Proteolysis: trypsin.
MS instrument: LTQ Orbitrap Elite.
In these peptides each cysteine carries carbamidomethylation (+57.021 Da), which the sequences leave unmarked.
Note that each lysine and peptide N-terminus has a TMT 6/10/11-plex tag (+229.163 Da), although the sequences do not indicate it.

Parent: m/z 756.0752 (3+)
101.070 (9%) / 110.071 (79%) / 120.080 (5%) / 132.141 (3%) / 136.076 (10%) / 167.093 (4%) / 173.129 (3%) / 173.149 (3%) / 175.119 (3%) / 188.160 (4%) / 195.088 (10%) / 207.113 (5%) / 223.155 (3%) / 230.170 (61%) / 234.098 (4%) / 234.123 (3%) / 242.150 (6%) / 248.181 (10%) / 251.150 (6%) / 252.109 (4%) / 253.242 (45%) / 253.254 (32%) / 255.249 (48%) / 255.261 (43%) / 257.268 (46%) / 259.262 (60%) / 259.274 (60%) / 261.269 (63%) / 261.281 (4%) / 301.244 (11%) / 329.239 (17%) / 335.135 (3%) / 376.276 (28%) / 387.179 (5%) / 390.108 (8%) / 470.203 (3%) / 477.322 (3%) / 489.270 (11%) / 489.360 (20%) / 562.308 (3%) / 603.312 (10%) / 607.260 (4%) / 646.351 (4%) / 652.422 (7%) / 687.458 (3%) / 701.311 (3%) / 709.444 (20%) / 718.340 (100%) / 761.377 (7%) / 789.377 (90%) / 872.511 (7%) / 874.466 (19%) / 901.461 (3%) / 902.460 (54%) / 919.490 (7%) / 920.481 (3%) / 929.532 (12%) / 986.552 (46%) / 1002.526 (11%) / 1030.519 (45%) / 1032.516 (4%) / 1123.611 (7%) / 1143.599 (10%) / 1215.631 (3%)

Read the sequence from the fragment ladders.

The precursor's neutral mass is 2265.204 Da, given m/z 756.0752 and charge 3+.

In the y series, reading runs from the C-terminus and begins at water plus a proton (19.018):
y1 376.276: +357.258 = K(+229.16)
y2 489.360: +113.084 = L/I
y3 652.422: +163.062 = Y
y4 709.444: +57.022 = G
y5 872.511: +163.067 = Y
y6 929.532: +57.021 = G
y7 986.552: +57.020 = G
y8 1123.611: +137.059 = H
Gap between the last y ion and the whole peptide (MH+): 1142.60 = a gap that this step does not resolve

b ladder from the N-terminus, baseline proton = 1.007:
b1 329.239: +328.232 = V with the terminal +229.16
b2 489.270: +160.031 = C(+57.02)
b3 603.312: +114.042 = N
b4 718.340: +115.028 = D
b5 789.377: +71.037 = A
b6 902.460: +113.083 = L/I
b7 1030.519: +128.059 = Q
b8 1143.599: +113.080 = L/I

VCNDALQLHGGYGYLK, calculated mass 2265.198 Da, is the peptide that was matched. Note that the steps do not separate L from I.

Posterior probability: 99%
Matched peaks:
| m/z | ion |
|---|---|
| 101.070 | immonium Q |
| 110.071 | immonium H |
| 136.076 | immonium Y |
| 167.093 | int HG-28 |
| 195.088 | int HG |
| 223.155 | int LH-28 |
| 230.170 | cleaved tag |
| 242.150 | int LQ |
| 251.150 | int LH |
| 252.109 | int HGG |
| 301.244 | a1 |
| 329.239 | b1 |
| 335.135 | int GGYG |
| 376.276 | y1 |
| 390.108 | int CND |
| 489.270 | b2 |
| 489.360 | y2 |
| 562.308 | y8^2 |
| 603.312 | b3 |
| 652.422 | y3 |
| 701.311 | b4-17 |
| 709.444 | y4 |
| 718.340 | b4 |
| 761.377 | a5 |
| 789.377 | b5 |
| 872.511 | y5 |
| 874.466 | a6 |
| 902.460 | b6 |
| 929.532 | y6 |
| 986.552 | y7 |
| 1002.526 | a7 |
| 1030.519 | b7 |
| 1123.611 | y8 |
| 1143.599 | b8 |